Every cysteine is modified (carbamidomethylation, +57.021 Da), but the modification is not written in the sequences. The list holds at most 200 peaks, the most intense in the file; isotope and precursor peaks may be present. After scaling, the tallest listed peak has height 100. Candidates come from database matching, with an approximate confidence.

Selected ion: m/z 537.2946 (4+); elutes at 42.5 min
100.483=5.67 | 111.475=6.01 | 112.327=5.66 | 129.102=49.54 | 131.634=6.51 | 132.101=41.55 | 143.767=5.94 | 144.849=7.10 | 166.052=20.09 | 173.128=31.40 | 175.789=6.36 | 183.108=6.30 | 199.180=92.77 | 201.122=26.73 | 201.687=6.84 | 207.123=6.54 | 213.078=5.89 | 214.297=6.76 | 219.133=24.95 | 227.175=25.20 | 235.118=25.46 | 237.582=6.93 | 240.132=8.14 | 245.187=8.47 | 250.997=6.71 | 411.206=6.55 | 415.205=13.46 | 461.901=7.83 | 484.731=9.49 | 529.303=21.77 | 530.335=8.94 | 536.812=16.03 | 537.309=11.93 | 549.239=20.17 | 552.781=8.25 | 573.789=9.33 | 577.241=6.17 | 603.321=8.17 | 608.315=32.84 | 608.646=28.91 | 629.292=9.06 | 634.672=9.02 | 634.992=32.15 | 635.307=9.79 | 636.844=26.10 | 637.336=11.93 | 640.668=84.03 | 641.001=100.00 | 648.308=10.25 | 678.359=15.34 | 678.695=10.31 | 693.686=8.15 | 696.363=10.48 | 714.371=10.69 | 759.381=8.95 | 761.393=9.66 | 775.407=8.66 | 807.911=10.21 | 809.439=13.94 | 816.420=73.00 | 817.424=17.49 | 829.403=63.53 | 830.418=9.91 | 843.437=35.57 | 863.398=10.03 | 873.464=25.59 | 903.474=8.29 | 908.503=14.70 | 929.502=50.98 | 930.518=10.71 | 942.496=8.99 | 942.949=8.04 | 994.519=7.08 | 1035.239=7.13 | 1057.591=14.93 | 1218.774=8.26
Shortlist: {"LLPHANEVSQKIGDNLREL": "confident"}
Modified residues: none; Elemental formula: C93H156N28O30; Calculated monoisotopic mass: 2145.1542 Da; Precursor mass error: -2.3 ppm; Matched intensity: 54%; Backbone bonds with an ion: 12 of 18; Protein: Apolipoprotein A-IV (APOA4, P06727); Position in protein: 113-131; Species: Homo sapiens
Annotated peaks: y1 +L 132.101; y4 +LRE 530.335; y7 +GDN 816.420; y8 +I 929.502; y9 +K 1057.591; y9^2 529.303; y11^2 +SQ 636.844; y14^2 +NEV 807.911; y15^2 +A 843.437; y16^3 +H 608.315; y17^3 +P 640.668; y18^3 +L 678.359; b2 +LL 227.175; b7 775.407; y16-NH3^2 903.474; a2 199.180; internal-PH-CO 207.123; internal-PH 235.118; internal-PHANE 549.239; internal-PHANEV 648.308; y16^3 M+1 608.646; y17^3 M+1 641.001; y18^3 M+1 678.695; y7 M+1 817.424

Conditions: Derived from Homo sapiens. Fragmentation was done with HCD.